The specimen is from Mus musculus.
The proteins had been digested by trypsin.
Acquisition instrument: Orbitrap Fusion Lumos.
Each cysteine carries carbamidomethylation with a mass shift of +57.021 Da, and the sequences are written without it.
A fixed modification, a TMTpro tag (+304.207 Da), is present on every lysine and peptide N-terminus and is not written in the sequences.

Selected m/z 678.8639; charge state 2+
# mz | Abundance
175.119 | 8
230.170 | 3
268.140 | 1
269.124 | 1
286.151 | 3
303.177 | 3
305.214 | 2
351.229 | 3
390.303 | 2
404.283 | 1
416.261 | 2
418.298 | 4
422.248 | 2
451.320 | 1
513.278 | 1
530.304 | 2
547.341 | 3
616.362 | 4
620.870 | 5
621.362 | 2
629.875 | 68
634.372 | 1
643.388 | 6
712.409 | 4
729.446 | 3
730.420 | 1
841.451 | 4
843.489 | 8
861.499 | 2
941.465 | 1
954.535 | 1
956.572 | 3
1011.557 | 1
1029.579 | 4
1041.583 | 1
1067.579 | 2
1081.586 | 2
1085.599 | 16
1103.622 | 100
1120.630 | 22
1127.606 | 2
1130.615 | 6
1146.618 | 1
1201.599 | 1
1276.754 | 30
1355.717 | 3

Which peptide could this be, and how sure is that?
LES[+79.9663]LNIQR
Estimated probability: 99%

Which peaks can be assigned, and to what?
precursor-H3PO4++ = 629.88, y1 = 175.12, b5-H3PO4 = 843.49, y5 = 643.39, b3-H3PO4 = 616.36, b1 = 418.30, y7-H3PO4 = 841.45, y6-H3PO4 = 712.41, b4-H3PO4 = 729.45, y2-NH3 = 286.15, y2 = 303.18, b2 = 547.34, b6-H3PO4 = 956.57, y3 = 416.26, cleaved tag = 305.21, y4 = 530.30, a1 = 390.30, y4-NH3 = 513.28, b5 = 941.47

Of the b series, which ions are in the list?
b1, b2 and b5.

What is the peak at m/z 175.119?
Ion y1 is the peak at m/z 175.119: the last residue (R), charge 1+.

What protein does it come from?
Eukaryotic translation initiation factor 3 subunit A (Eif3a, P23116), residues 582 to 589.